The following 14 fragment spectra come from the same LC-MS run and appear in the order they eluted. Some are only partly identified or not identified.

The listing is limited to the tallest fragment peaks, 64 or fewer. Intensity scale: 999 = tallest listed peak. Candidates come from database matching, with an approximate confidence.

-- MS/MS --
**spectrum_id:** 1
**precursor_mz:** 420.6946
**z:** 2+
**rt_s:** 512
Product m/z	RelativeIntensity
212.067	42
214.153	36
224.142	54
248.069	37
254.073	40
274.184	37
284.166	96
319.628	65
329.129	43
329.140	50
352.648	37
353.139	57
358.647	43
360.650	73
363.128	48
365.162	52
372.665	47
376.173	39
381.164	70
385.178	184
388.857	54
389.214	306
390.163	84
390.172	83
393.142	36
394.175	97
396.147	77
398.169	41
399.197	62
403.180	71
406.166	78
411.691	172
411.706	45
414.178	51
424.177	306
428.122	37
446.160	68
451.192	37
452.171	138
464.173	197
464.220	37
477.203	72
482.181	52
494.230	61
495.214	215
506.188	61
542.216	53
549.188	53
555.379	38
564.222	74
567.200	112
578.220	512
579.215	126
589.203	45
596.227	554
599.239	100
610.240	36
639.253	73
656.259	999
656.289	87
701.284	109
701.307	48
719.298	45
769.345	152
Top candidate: ALGGEDVR with an aluminium ion in place of three protons (+23.958 Da); the site is not settled - probable
Marked peaks:
a3 214.153
b3-18 224.142
y2 274.184
y6-18^2 319.628
y7-18^2 376.173
y7^2 385.178
y3 389.214
parent-18^2 411.691
a5 424.177
b5 452.171
y4 542.216
b6-18 549.188
b6 567.200
y5 599.239
y6 656.259
y7 769.345

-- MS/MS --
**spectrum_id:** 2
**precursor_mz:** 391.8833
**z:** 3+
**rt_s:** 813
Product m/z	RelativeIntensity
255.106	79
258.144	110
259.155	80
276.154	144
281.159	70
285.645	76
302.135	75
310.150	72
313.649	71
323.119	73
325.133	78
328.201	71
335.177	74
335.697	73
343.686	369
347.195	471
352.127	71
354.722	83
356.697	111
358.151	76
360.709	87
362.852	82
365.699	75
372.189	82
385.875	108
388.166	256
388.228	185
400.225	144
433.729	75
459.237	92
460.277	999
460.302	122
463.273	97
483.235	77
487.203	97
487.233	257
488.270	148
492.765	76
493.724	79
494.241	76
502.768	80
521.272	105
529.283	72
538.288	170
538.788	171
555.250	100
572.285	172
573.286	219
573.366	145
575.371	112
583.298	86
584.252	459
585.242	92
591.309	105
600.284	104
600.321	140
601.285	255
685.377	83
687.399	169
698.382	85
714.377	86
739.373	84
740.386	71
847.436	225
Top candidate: PTKC(cam)NLLAEK - secure
Marked peaks:
y2-18 258.144
y2 276.154
y6-17^2 335.697
y3 347.195
parent-18^3 385.875
internal C(cam)NL 388.166
a4 459.237
y4 460.277
b4 487.233
y8^2 488.270
y9^2 538.788
a5 573.286
y5 573.366
b5-17 584.252
b5 601.285
y6 687.399
y7 847.436

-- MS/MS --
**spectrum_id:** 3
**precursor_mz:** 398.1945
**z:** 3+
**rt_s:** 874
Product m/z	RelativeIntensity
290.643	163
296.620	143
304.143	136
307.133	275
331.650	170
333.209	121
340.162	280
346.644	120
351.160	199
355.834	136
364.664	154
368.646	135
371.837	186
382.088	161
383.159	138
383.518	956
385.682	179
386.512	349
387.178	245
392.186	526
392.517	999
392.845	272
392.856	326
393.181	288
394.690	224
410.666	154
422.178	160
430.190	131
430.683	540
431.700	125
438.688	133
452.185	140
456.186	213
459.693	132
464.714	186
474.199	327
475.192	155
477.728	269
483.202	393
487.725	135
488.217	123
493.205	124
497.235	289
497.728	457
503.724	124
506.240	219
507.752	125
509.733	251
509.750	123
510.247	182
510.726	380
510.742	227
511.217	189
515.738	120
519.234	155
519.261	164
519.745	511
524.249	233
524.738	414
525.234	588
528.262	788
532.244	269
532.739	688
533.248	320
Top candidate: not identified

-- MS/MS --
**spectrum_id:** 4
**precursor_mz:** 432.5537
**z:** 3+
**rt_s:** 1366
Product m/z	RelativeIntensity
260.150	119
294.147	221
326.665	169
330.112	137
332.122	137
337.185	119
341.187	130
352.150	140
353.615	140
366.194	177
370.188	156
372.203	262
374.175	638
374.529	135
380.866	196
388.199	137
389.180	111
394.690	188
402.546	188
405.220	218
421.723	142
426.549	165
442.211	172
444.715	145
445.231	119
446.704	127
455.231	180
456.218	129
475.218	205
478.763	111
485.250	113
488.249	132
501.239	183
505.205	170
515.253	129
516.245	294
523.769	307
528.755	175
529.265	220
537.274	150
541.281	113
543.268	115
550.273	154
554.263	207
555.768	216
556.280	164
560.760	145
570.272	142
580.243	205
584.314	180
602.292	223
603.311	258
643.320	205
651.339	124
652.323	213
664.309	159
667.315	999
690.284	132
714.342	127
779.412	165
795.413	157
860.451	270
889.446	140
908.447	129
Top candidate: GKWEKP(ox)FEMK - uncertain or GKWEKPFEM(ox)K - outside chance or GKW(ox)EKPFEMK - outside chance
The site of the modification is ambiguous.
Marked peaks, taking the likeliest candidate:
b3 372.203
y3-18 389.180
parent-18^3 426.549
b7^2 445.231
b4 501.239
y4 554.263
y8^2 555.768
y5 667.315
y6 795.413
b7 889.446

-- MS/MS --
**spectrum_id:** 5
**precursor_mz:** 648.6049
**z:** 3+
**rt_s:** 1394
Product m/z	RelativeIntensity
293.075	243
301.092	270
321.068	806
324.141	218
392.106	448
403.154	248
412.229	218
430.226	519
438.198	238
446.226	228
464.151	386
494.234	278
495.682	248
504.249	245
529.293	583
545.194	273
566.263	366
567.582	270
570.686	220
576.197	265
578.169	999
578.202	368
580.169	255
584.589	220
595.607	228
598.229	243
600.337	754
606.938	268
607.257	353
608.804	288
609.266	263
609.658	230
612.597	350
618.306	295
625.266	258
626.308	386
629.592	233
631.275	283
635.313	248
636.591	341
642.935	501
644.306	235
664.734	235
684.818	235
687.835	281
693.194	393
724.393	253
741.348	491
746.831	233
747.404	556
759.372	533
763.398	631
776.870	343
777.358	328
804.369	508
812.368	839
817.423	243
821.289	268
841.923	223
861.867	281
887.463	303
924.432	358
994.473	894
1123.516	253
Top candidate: unidentified

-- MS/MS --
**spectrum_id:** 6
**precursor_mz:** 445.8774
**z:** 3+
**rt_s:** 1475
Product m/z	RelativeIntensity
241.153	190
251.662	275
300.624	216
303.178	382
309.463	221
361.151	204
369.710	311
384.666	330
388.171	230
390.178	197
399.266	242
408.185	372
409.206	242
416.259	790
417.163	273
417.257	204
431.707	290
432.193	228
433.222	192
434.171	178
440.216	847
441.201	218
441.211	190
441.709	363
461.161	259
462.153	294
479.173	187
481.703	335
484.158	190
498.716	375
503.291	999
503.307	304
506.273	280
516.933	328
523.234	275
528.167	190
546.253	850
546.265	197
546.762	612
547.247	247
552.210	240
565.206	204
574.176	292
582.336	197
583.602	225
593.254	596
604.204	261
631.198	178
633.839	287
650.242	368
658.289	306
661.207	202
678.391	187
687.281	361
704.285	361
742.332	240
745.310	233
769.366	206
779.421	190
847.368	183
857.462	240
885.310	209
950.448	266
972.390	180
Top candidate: ELPDPQESIQR with an aluminium ion in place of three protons (+23.958 Da); the site is not settled - probable
Marked peaks:
y2 303.178
y3 416.259
b4-18 461.161
b4 479.173
y8^2 498.716
y4 503.291
y9^2 547.247
b6 704.285
y7 857.462

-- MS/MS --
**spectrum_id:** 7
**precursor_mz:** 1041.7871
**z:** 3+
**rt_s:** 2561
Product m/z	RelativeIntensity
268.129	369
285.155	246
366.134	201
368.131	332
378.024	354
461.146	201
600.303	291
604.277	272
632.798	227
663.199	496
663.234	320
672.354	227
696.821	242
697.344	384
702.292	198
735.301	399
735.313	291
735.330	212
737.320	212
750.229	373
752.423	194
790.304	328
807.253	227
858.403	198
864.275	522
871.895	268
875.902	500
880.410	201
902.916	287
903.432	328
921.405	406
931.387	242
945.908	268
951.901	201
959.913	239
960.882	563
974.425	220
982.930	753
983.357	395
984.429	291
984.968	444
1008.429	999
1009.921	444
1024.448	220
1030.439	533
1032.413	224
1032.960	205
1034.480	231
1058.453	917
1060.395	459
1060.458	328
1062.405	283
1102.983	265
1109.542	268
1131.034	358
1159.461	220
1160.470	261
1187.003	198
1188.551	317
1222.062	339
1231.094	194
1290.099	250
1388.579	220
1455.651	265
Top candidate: DSC(cam)QGDSGGPVVC(cam)N(deam)GQLQGVVSWGDGC(cam)AQK - favoured or DSC(cam)QGDSGGPVVC(cam)NGQLQ(deam)GVVSWGDGC(cam)AQK - outside chance or DSC(cam)QGDSGGPVVC(cam)NGQ(deam)LQGVVSWGDGC(cam)AQK - outside chance or DSC(cam)QGDSGGPVVC(cam)NGQLQGVVSWGDGC(cam)AQK with an M+1 precursor - outside chance
Marked peaks, taking the likeliest candidate:
internal QGV 285.155
internal C(cam)QGD 461.146
b6 663.199
y7 735.313
b7 750.229
b8 807.253
b9 864.275
y17^2 902.916
y18-17^2 974.425
y18^2 982.930
y9 1008.429
b11 1060.395
b12 1159.461
b12 13C 1160.470
y11-18 1188.551
y24-18^2 1222.062

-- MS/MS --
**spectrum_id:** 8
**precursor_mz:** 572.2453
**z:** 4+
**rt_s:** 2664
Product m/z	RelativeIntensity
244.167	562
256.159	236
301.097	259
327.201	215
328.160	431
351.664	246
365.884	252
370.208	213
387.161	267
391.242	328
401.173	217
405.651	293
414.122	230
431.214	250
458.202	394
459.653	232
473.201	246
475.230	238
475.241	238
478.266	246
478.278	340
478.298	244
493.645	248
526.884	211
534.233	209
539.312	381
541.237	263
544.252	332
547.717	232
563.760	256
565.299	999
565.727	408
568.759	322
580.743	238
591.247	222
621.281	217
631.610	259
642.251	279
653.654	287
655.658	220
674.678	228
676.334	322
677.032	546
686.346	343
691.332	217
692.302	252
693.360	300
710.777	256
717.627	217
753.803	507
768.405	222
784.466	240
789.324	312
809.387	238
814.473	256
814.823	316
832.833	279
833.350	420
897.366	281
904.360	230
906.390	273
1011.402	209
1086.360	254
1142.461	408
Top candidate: AAANFFSASC(cam)VPC(cam)ADQSSFPK with an aluminium ion in place of three protons (+23.958 Da) (unlocalised) - probable
Marked peaks:
y2 244.167
b4 328.160
b5-17 458.202
b5 475.230
y4 478.266
y5 565.299
y10^2 580.743
y6-17 676.334
b7-18 691.332
b7-17 692.302
y6 693.360
y13^2 753.803
y14^2 789.324
y15^2 832.833
y16-18^2 897.366
y10-18 1142.461

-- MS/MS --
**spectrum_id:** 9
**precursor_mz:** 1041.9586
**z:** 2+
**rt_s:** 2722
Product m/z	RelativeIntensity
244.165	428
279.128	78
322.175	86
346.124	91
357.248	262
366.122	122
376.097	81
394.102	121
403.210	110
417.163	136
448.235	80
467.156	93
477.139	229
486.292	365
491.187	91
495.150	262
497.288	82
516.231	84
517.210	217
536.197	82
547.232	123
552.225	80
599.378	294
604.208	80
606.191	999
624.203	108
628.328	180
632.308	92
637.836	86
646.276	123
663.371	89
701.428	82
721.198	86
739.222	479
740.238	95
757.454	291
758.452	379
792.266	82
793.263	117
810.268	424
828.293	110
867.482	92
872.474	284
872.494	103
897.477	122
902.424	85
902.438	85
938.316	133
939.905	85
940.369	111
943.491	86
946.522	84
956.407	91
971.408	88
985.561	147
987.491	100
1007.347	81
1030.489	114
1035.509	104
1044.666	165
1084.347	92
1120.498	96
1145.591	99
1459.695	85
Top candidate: C(pyrocam)SYTEDAQC(cam)IDGTIEIPK - favoured
Marked peaks:
y2 244.165
internal TED 346.124
y3 357.248
b3-18 376.097
b3 394.102
internal TEDA 417.163
a4 467.156
b4-18 477.139
y4 486.292
b4 495.150
internal QC(cam)ID 517.210
y5 599.378
b5-18 606.191
b5 624.203
y11-18^2 628.328
b6 739.222
y7 757.454
b7-18 792.266
b7 810.268
y8 872.474
b8 938.316
y9 985.561
y10 1145.591
y13 1459.695

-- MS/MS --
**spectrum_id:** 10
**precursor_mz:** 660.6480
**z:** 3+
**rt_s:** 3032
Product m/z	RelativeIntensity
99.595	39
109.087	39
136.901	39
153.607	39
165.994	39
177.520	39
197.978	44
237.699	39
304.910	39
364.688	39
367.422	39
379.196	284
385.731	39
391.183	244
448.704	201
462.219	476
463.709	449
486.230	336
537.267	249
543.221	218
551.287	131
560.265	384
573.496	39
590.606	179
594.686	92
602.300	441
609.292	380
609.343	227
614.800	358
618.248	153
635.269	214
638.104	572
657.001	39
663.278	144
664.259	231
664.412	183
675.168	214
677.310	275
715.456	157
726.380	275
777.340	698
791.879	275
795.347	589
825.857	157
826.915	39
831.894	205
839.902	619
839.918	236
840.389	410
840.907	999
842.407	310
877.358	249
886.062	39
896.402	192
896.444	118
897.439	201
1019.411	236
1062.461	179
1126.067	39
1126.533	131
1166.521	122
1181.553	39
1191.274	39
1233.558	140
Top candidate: DAIPENLPPLTADFAEDK, carrying an aluminium ion in place of three protons (+23.958 Da) at an undetermined site - uncertain
Marked peaks:
b4-18 379.196
y3 391.183
y8^2 448.704
y4 462.219
y11^2 602.300
y5 609.292
b6 664.259
b7 777.340
y7 795.347
y15-18^2 831.894
y8 896.402
y16^2 897.439

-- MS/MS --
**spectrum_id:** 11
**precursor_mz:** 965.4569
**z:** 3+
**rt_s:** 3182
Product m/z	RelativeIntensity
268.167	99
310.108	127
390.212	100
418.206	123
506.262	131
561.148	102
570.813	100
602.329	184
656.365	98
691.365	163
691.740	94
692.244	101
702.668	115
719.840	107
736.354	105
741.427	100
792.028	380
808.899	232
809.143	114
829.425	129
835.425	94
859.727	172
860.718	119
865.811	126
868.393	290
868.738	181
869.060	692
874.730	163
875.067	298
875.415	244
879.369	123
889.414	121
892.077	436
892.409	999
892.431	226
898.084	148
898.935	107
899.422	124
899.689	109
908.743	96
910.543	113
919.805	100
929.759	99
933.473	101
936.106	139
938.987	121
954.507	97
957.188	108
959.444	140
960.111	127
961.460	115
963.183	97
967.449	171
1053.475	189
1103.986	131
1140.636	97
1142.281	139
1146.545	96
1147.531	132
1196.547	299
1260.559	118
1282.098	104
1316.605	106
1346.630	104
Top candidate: C(pyrocam)C(cam)AADDKEAC(cam)FAVEGPKLVVSTQTALA - outside chance
Marked peaks:
b5 561.148
y7 691.365
b12^2 691.740
b12^2 13C 692.244
parent-18^3 959.444
b22^2 1196.547
b23^2 1260.559
b25^2 1346.630

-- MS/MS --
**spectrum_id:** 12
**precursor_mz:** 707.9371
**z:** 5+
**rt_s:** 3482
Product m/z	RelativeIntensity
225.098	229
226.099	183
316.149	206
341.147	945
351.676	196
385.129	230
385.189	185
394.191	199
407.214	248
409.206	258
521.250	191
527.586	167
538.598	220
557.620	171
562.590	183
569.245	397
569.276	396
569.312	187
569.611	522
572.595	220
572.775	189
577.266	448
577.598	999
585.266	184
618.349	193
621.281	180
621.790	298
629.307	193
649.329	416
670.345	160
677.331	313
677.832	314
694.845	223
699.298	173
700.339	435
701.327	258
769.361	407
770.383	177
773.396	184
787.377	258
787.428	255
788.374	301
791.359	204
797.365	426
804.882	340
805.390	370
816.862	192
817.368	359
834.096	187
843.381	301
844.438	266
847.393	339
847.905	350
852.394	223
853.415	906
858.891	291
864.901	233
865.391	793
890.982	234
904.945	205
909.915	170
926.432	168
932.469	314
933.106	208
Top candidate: SHC(cam)IAEVEKDAIPENLPPLTADFAEDKDVC(cam)K and an aluminium ion in place of three protons (+23.958 Da), position not fixed by the fragments - uncertain
Marked peaks:
b2 225.098
internal PEN 341.147
b3 385.129
b5 569.245
y15^3 577.266
b10^2 585.266
y5 649.329
b12^2 677.331
b12^2 13C 677.832
a7 769.361
b7 797.365
y14^2 816.862
y14^2 13C 817.368
b15^2 847.393
y15^2 865.391

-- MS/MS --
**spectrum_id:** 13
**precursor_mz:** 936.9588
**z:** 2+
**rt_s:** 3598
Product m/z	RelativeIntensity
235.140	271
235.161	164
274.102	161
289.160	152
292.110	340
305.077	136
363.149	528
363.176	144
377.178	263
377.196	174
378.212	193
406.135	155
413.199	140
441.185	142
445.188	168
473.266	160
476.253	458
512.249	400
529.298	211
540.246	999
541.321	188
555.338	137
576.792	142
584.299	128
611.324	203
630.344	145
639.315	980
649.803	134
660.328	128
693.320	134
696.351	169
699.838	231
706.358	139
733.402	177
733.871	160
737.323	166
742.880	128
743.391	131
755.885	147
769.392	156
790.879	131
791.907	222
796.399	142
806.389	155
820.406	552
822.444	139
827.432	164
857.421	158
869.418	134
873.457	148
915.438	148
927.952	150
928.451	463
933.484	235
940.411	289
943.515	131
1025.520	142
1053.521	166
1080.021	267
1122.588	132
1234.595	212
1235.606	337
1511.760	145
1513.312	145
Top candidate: VYNYVDWIKDTIAAN(deam)S - favoured
Marked peaks:
a2 235.140
y3-18 274.102
y3 292.110
y4 363.149
b3 377.178
a4 512.249
b4 540.246
b5 639.315
b6-17 737.323
b12^2 755.885
y8 820.406
parent-18^2 927.952
parent-17^2 928.451
y9 933.484
b7 940.411
b8 1053.521
y11 1234.595

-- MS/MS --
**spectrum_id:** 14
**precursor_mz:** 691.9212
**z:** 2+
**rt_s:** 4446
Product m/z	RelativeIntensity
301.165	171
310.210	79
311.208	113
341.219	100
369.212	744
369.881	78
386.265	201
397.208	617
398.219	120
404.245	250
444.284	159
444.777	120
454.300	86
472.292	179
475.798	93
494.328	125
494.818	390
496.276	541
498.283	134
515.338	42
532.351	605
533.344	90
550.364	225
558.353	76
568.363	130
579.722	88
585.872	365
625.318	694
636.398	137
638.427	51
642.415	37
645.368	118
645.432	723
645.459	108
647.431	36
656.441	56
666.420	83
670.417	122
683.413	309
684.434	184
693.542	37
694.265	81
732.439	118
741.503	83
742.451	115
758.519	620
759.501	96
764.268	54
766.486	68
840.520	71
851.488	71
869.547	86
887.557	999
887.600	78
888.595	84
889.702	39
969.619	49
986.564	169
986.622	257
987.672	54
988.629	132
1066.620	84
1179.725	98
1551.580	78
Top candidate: EPVAVELKSLLGK - uncertain
Marked peaks:
a4 369.212
b4 397.208
y8^2 444.284
b5 496.276
b6 625.318
y6 645.432
parent-17^2 683.413
y7 758.519
y8-18 869.547
y8 887.557
y9 986.622
b10 1066.620

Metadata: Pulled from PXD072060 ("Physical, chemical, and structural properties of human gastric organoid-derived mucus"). The study covers Homo sapiens and Sus scrofa domesticus. Experimental condition: material: bioengineered gastric mucus (organoid air-liquid interface monolayer); strain: gastric organoid. Peptides were produced with trypsin as the protease. Mass spectrometer: Bruker Daltonics timsTOF series.